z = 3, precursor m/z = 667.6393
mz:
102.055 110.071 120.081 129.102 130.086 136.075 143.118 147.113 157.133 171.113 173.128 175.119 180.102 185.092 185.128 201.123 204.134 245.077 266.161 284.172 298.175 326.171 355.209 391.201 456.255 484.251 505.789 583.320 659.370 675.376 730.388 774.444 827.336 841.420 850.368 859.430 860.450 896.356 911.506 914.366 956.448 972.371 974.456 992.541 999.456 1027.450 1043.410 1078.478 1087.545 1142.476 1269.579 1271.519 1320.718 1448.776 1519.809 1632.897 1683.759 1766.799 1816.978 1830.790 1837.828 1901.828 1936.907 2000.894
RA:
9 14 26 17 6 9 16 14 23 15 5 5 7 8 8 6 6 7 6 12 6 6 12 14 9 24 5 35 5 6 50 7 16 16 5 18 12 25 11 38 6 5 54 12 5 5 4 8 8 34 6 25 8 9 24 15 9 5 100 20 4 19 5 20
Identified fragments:
* 974.456 = y8
* 730.388 = y6
* 914.366 = b9
* 583.320 = y5
* 1142.476 = b11
* 120.081 = F immonium
* 896.356 = b9-H2O
* 1271.519 = b12
* 484.251 = y4
* 1830.790 = y16
* 2000.894 = parent
* 1901.828 = y17
* 859.430 = y7
* 129.102 = y1-H2O
* 841.420 = y7-H2O
* 827.336 = b8
* 143.118 = a2
* 171.113 = b2
* 110.071 = H immonium
* 147.113 = y1
* 284.172 = y2
* 355.209 = y3
* 1683.759 = y15
* 102.055 = E immonium
* 1087.545 = y9
* 1078.478 = b11-CH4SO
* 245.077 = internal DE
* 266.161 = y2-H2O
* 956.448 = y8-H2O
* 201.123 = internal SL
* 130.086 = y1-NH3
* 850.368 = b16-H2O++
* 1027.450 = b10
* 173.128 = internal SL-CO
* 999.456 = a10
* 1766.799 = y16-CH4SO
* 1837.828 = y17-CH4SO
Putative IDs:
  VAM(+15.99)GHEGESLDEFVEAHK	99%
Modifications: oxidation on M3
Formula: C85H129N23O31S
Intensity explained: 65%
Bond coverage: 13 of 17
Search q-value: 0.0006

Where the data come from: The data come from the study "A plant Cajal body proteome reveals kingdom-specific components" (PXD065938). Material from Nicotiana benthamiana was analysed. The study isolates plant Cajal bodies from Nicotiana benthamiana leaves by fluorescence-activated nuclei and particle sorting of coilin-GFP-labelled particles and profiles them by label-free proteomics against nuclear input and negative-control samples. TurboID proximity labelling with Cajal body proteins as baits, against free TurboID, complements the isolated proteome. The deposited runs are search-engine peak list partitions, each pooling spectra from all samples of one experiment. Proteins were proteolysed with trypsin. The software merged each recognised isotope cluster into one peak at charge 1.